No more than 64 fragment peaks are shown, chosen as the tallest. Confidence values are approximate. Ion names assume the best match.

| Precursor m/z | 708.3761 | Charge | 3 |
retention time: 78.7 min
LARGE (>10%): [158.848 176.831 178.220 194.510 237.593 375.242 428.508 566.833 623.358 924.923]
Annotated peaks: 375.242 = y3, 623.358 = y5
Sequence: VIK(+114.04)FLGDEQDQITFVTR
Confidence: about even
Observed mass: 2122.106 Da

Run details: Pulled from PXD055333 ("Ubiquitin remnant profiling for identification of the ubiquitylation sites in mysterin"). In terms of species, the sample is from Homo sapiens. The peptides come from proteins digested with trypsin. Mass spectrometer Orbitrap Fusion Lumos, fragmentation HCD.